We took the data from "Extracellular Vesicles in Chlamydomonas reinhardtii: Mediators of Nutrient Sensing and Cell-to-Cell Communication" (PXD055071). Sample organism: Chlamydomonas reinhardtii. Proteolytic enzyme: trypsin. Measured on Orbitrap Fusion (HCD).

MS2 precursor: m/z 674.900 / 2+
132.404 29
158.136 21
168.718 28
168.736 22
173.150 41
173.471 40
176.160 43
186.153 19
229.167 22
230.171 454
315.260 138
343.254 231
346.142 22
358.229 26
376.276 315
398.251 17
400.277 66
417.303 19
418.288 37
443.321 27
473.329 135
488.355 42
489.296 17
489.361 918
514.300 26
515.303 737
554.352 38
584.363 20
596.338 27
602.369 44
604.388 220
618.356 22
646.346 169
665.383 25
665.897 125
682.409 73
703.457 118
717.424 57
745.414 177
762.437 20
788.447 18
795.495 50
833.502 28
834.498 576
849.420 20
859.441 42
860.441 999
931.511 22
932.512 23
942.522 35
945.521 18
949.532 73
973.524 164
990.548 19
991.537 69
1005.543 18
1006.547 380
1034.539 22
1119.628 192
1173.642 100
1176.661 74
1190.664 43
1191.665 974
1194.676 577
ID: (tmt)-LGDMVDIK(tmt)
Est. probability: 0.99
Molecular formula: C54[13C]8H107N11[15N]2O17S; Calculated monoisotopic mass: 1347.7838 Da; Matched intensity: 65%; Bond coverage: 7 of 7; Organism: Chlamydomonas reinhardtii; Neutral mass: 1347.785 Da
Interpreted peaks: 860.44 (b6), 489.36 (y2), 515.30 (b3), 834.50 (y5), 230.17 (tag ion), 1006.55 (y7), 376.28 (y1), 343.25 (b1), 604.39 (y3), 745.41 (b5), 646.35 (b4), 973.52 (b7), 315.26 (a1), 665.90 (precursor-H2O++), 703.46 (y4), 949.53 (y6), 400.28 (b2), 717.42 (a5), 932.51 (y6-H2O isotope), 346.14 (internal DMV), 931.51 (y6-H2O)